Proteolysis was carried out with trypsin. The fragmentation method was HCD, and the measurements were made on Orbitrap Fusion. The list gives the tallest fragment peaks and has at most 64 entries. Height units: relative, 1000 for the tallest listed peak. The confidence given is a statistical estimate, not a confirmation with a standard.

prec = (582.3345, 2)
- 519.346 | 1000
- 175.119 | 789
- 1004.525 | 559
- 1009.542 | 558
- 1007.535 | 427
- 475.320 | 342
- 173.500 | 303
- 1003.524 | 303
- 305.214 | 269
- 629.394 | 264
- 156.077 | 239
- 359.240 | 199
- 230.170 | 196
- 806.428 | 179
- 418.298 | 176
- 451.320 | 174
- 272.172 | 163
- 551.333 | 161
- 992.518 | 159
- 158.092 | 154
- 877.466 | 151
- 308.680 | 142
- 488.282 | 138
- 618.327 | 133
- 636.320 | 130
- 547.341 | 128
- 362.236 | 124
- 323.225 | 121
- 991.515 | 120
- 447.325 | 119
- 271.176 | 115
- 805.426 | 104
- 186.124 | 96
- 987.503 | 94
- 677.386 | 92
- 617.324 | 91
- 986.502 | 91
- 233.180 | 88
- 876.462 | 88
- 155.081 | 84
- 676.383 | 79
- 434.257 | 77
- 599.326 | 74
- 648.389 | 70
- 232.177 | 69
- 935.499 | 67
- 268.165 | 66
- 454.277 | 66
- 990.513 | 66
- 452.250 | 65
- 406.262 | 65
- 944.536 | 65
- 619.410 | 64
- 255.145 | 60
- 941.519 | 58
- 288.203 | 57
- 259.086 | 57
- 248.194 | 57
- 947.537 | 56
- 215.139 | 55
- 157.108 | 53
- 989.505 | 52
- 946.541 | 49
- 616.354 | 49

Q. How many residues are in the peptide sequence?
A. 7 residues.

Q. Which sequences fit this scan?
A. (tmtpro)-LEEEALR - 99%

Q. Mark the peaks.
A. y1-H2O = 157.108, y1-NH3 = 158.092, y1 = 175.119, y2-NH3 = 271.176, y2 = 288.203, cleaved tag = 305.214, y3 = 359.240, b1 = 418.298, y4 = 488.282, a2 = 519.346, b2 = 547.341, y5 = 617.324, a3 = 648.389, b3 = 676.383, b4 = 805.426, b5 = 876.462

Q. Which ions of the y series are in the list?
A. y1, y2, y3, y4 and y5.

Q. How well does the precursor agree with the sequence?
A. Computed m/z 582.3332, giving +2.2 ppm error.

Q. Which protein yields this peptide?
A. Coiled-coil domain containing 12 (Predicted), isoform CRA_b (Ccdc12_predicted, A6I3G2), residues 11 to 17; number of other genes with the same peptide: 1.

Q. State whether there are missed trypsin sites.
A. No.